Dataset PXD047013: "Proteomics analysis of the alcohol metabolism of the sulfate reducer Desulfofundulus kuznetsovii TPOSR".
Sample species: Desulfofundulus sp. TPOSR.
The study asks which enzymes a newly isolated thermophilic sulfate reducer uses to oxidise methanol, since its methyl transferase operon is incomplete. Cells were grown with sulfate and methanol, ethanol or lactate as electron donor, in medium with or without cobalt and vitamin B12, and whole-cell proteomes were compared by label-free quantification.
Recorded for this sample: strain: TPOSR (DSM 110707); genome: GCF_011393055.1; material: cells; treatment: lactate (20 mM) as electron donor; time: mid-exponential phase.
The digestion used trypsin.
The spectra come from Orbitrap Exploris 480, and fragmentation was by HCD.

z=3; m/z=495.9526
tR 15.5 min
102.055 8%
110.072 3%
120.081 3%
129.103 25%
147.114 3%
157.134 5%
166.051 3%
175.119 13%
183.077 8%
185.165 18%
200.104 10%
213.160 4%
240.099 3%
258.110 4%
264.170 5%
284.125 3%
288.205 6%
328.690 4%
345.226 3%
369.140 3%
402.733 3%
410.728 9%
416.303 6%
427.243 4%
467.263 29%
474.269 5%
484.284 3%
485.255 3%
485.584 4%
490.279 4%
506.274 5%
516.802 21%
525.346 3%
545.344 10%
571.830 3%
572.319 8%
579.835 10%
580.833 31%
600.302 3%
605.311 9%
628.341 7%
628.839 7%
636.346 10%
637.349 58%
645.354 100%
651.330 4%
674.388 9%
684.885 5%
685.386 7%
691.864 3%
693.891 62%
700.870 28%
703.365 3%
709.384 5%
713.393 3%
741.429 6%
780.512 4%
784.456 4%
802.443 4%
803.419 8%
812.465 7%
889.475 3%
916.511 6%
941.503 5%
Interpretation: VIDRISGAEEKLR
Est. probability: 99%
Close rivals: none
Elemental formula: C63H112N20O21
Calculated monoisotopic mass: 1484.8311 Da
Bond coverage: 12 of 12
Measured neutral mass: 1484.836 Da
Order not shown by the fragments: none
What each peak is: imm(E) at 102.055, y1 at 175.119, a2 at 185.165, b2 at 213.160, int(GAE-H2O) at 240.099, int(GAE) at 258.110, y4-H2O^2 at 264.170, y2 at 288.205, y5-H2O^2 at 328.690, y3 at 416.303, b4-NH3 at 467.263, b4 at 484.284, precursor-NH3^3 at 490.279, y4 at 545.344, y10^2 at 579.835, y11-H2O^2 at 628.341, y11-NH3^2 at 628.839, y11^2 at 637.349, y5 at 674.388, y12-H2O^2 at 684.885, y12-H2O^2 13C at 685.386, y12^2 at 693.891, b7 at 741.429, y7 at 802.443, b8 at 812.465, y8 at 889.475, b9 at 941.503